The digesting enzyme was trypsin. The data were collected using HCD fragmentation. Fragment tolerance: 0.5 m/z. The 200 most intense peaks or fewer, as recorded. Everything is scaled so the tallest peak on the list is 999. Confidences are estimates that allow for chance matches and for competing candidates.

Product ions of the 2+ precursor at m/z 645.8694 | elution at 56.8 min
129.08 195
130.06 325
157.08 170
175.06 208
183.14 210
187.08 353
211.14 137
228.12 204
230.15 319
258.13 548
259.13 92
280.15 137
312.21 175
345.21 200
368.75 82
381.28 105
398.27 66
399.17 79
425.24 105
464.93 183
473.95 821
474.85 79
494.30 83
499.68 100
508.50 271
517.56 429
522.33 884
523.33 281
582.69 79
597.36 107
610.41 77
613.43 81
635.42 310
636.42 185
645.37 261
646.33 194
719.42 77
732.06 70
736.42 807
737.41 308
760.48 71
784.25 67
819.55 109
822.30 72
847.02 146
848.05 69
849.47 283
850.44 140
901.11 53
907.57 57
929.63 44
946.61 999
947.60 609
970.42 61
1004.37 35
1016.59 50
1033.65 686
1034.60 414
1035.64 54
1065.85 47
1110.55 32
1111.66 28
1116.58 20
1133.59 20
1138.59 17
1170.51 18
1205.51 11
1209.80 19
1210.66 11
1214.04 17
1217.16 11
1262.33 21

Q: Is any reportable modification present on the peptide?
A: Modifications to report: none.

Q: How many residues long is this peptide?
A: 11 residues.

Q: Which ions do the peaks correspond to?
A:
mz,ion
946.61,y(8)
522.33,y(4)
473.95,y(8)++
736.42,y(6)
1033.65,y(9)
947.60,y(8) isotope
258.13,b(2)
517.56,y(9)++
1034.60,y(9) isotope
230.15,a(2)
635.42,y(5)
737.41,y(6) isotope
849.47,y(7)
523.33,y(4) isotope
508.50,y(9)-H2O++
175.06,y(1)
345.21,b(3)
464.93,y(8)-H2O++
157.08,y(1)-H2O
850.44,y(7) isotope
425.24,y(3)
368.75,y(6)++
719.42,y(6)-NH3
610.41,y(10)++
1016.59,y(9)-NH3
929.63,y(8)-NH3
1116.58,b(10)

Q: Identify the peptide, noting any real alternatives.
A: AWSPLTLPHIR
Certainty: 99%

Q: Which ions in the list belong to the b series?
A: b2, b3 and b10.

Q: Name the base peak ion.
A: m/z 946.61 is assigned as y(8), that is, the last 8 residues (PLTLPHIR), charge 1+.

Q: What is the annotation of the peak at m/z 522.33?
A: m/z 522.33 is y(4): the last 4 residues (PHIR), charge 1+.